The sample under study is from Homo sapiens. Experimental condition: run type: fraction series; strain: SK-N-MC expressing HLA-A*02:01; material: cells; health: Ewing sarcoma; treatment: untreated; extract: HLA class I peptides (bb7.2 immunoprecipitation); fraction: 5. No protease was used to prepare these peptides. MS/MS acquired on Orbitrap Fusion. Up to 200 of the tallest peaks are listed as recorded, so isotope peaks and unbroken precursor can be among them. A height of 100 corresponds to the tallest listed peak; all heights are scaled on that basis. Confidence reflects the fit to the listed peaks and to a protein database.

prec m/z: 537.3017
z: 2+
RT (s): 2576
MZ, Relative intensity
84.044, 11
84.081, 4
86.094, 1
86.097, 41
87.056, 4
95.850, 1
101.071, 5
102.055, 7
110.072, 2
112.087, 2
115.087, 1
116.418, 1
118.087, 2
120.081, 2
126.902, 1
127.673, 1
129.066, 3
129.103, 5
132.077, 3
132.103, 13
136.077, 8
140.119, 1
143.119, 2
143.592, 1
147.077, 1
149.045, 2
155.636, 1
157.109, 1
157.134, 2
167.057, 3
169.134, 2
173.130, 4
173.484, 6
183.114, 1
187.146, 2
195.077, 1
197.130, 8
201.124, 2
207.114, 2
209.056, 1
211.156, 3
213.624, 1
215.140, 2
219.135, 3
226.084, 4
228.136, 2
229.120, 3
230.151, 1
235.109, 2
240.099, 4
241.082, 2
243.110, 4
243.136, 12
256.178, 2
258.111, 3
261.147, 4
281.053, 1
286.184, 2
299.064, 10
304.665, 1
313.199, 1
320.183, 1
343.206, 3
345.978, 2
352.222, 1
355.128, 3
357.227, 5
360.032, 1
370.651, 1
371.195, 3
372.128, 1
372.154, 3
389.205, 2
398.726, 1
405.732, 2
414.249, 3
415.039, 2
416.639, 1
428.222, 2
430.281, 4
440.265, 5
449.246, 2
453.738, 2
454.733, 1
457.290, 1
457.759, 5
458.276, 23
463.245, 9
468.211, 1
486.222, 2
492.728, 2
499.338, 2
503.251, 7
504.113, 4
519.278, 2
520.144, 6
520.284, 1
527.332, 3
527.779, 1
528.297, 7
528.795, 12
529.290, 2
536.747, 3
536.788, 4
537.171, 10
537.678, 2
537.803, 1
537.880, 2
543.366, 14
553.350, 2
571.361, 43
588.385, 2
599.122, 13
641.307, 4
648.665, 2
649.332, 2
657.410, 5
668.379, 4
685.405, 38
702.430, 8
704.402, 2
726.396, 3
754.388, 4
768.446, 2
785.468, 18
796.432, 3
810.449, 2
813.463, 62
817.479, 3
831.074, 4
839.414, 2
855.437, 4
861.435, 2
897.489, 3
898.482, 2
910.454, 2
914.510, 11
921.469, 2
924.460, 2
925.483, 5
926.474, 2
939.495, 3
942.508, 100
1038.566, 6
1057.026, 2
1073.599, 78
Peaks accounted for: y1 at 132.103, y2 at 261.147, y3 at 389.205, y4 at 503.251, b2 at 256.178, b3 at 357.227, b4 at 458.276, b5 at 571.361, b5^2+ at 286.184, b6 at 685.405, b6^2+ at 343.206, b7 at 813.463, b8 at 942.508, y2-18 at 243.136, y3-18 at 371.195, y4-17 at 486.222, b4-18 at 440.265, b5-18 at 553.350, b6-17 at 668.379, b7-17 at 796.432, b7-17^2+ at 398.726, b8-17 at 925.483, b8-17^2+ at 463.245, a4 at 430.281, a5 at 543.366, a6 at 657.410, a7 at 785.468, a8 at 914.510, prec-18^2+ at 528.297, prec-17^2+ at 528.795, prec at 1073.599, int VT-28 at 173.130, int VT-18 at 183.114, int TI-28 at 187.146, int TI-18 at 197.130, int VT at 201.124, int TI at 215.140, int IN at 228.136, int QE-18 at 240.099, int NQ at 243.110, int QE at 258.111, int NQE at 372.154, immonium E-18 at 84.044, immonium L/I at 86.097, immonium N at 87.056, immonium Q at 101.071, immonium E at 102.055, immonium R-17 at 112.087
First choice: RVTTINQEI
Certainty: firm
PTMs: none; Formula: C45H80N14O16; Theoretical neutral mass: 1072.5877 Da; Bond coverage: 7 of 8; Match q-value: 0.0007; Protein match: Kinetochore protein Nuf2 (NUF2, Q9BZD4); Position in protein: 390-398; Neutral mass: 1072.589 Da; Residues the ladder does not order: R1-V2